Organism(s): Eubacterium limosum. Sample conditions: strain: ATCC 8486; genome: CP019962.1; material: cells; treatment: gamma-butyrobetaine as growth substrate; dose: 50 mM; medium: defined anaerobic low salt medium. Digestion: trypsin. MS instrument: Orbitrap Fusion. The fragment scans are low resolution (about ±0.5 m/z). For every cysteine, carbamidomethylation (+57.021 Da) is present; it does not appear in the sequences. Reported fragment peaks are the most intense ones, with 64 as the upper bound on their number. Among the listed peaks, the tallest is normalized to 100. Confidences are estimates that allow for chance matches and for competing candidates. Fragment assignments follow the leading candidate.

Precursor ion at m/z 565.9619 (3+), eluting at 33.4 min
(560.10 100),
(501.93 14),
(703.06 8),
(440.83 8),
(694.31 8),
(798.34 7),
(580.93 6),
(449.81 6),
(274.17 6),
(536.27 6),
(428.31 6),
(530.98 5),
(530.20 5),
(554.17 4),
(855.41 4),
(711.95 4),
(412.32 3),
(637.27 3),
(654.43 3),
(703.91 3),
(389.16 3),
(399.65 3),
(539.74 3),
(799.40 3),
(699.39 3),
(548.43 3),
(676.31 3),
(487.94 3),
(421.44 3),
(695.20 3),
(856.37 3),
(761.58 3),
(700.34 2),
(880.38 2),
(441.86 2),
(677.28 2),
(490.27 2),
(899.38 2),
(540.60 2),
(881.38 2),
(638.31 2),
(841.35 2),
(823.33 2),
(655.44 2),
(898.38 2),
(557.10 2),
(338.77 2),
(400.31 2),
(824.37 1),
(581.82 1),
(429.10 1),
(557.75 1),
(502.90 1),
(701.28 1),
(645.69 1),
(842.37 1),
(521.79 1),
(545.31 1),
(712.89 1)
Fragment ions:
274.17	y2
389.16	y3
399.65	b8++
428.31	b9++
440.83	y8-H2O++
449.81	y8++
501.93	b10++
530.20	b11++
536.27	y4
560.10	prec-H2O+++
580.93	b12++
637.27	y5
638.31	y5 M+1
654.43	b13++
676.31	y6-H2O
694.31	y6
695.20	y6 M+1
699.39	b7
703.06	b14-H2O++
711.95	b14++
798.34	b8
799.40	b8 M+1
855.41	b9
856.37	b9 M+1
880.38	y8-H2O
898.38	y8
Sequences that fit:
1. DGDKVALVGFGTFDVR (99%)
Chemical formula: C76H118N20O24; Precursor error: +0.6 ppm; Matched intensity: 77%; Cleavages seen: 8 of 15; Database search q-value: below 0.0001; Source protein: HU family DNA-binding protein (B2M23_07500, A0AAC9W269); Location: 38-53; Organism: Eubacterium limosum; Neutral mass: 1694.864 Da; Stretches of unproven order: D1-L7, V15-R16